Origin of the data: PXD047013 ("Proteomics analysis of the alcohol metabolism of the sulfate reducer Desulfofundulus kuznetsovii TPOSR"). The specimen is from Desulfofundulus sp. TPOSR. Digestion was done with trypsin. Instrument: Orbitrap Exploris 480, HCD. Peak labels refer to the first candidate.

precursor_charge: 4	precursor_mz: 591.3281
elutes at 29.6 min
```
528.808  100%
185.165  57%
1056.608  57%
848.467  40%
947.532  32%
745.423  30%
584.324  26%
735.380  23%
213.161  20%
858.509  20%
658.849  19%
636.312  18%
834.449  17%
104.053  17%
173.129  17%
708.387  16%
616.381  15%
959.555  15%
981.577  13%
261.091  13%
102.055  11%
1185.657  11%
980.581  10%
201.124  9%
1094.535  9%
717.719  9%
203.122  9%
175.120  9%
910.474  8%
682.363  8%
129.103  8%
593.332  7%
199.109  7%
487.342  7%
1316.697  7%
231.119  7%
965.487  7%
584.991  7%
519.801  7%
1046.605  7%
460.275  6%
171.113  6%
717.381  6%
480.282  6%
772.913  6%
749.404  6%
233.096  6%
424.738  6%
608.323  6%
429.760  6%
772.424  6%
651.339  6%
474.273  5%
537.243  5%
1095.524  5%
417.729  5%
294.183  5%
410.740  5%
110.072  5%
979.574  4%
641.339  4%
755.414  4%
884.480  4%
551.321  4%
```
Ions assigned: 175.12 (y1), 487.34 (y4), 616.38 (y5), 745.42 (y6), 858.51 (y7), 429.76 (y7^2), 959.56 (y8), 480.28 (y8^2), 1056.61 (y9), 528.81 (y9^2), 1185.66 (y10), 593.33 (y10^2), 1316.70 (y11), 658.85 (y11^2), 708.39 (y12^2), 651.34 (y17^3), 717.38 (y19^3), 213.16 (b2), 848.47 (b8), 424.74 (b8^2), 947.53 (b9), 474.27 (b9^2), 1046.61 (b10), 519.80 (y9-18^2), 584.32 (y10-18^2), 749.40 (y13-17^2), 965.49 (b18-17^2), 185.17 (a2), 171.11 (internal PT-28), 199.11 (internal PT), 203.12 (internal VM-28), 231.12 (internal VM), 233.10 (internal ME-28), 261.09 (internal ME), 102.06 (Imm-E), 104.05 (Imm-M), 110.07 (Imm-H), 717.72 (y19^3 13C)
Sequences that fit:
#1 VIVVHGDQVVMEPTLEEALKR 99%
Matched intensity: 75%
Bonds covered: 13 of 20
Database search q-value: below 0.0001
From protein: UPF0182 protein SAMN02745219_00897 (SAMN02745219_00897, A0A1M6DFG6)
Position in protein: 821-841